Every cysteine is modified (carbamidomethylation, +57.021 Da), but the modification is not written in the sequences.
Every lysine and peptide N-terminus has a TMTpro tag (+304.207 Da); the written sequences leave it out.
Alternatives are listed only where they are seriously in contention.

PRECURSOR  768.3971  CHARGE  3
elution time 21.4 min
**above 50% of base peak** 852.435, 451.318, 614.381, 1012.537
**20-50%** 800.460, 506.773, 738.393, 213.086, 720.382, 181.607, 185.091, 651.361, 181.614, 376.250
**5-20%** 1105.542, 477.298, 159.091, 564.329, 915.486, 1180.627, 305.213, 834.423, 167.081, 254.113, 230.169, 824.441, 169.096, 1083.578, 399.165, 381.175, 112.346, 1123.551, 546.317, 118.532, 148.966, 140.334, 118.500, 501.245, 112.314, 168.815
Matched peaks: y1+ +K 451.318, y2+ +Y 614.381, y3+ +W 800.460, y4+ +D 915.486, y5+ +P 1012.537, y5++ 506.773, y6+ +A 1083.578, y7+ +P 1180.627, b1+ +A 376.250, b2+ +T 477.298, b3+ +S 564.329, b4+ +S 651.361, b5+ +S 738.393, b6+ +N 852.435, b9+ +PSS 1123.551, b3-H2O+ 546.317, b5-H2O+ 720.382, b6-H2O+ 834.423, b9-H2O+ 1105.542, a6+ 824.441, int. PS-H2O 167.081, int. PA 169.096, int. PS 185.091, int. PD 213.086, int. PAPD 381.175, int. PDW 399.165, W immonium 159.091, whole tag 305.213
Possible peptides: {"ATSSSNPSSPAPDWYK": "99%"}
Modifications: only the fixed ones | Formula: C90[13C]14H157N21[15N]4O33 | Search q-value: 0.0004 | Observed mass: 2302.169 Da | Stretches of unproven order: P7-S9

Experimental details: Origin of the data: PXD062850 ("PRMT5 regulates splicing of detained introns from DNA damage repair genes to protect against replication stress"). Taxon: Homo sapiens. The study asks why Merkel cell carcinoma cells are sensitive to PRMT5 inhibition. Cells were treated with a PRMT5 inhibitor for 4, 8 or 12 days and profiled by multiplexed TMT proteomics, alongside CRISPR screening and transcriptome analysis of detained intron splicing. Sample details: material: Merkel cell carcinoma cells. Proteins were subjected to digestion with trypsin. Fragment spectra were generated by HCD and measured on Orbitrap Eclipse.